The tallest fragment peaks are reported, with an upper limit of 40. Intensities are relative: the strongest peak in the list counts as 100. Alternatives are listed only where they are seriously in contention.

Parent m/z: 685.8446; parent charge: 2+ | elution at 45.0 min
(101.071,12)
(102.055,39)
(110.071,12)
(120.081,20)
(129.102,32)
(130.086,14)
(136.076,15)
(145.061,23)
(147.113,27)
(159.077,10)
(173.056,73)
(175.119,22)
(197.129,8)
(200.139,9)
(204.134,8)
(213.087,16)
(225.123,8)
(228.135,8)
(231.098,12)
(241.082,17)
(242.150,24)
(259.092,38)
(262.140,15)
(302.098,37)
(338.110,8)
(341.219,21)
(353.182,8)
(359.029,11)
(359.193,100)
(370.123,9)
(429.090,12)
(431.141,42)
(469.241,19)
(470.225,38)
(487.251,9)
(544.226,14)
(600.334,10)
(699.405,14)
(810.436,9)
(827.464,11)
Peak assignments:
- immonium Q, 101.071
- immonium E, 102.055
- y1-H2O, 129.102
- y1-NH3, 130.086
- a1, 145.061
- y1, 147.113
- b1, 173.056
- QV-CO internal, 200.139
- PD internal, 213.087
- QV internal, 228.135
- EE-CO internal, 231.098
- EE-H2O internal, 241.082
- LQ internal, 242.150
- EE internal, 259.092
- y2, 262.140
- b2, 302.098
- LQV internal, 341.219
- y3, 359.193
- b3, 431.141
- y4-H2O, 469.241
- y4-NH3, 470.225
- y4, 487.251
- b4, 544.226
- y5, 600.334
- y6, 699.405
- y7-NH3, 810.436
- y7, 827.464
ID: [Carbamyl]-EEELQVIQPDK, high
Molecular formula: C58H95N15O23 | Calculated mass: 1369.6725 Da | Share of listed intensity explained: 82% | Cleavages seen: 10 of 10 | Residues the ladder does not order: none

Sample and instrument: organism=Homo sapiens. Recorded for this sample: clinical group: histologically normal; time: adult; material: monocytes; extract: SDS-PAGE gel protein fractionation; method: gel fractionation, LTQ Orbitrap Velos; fraction: 31. Fragmentation type: HCD.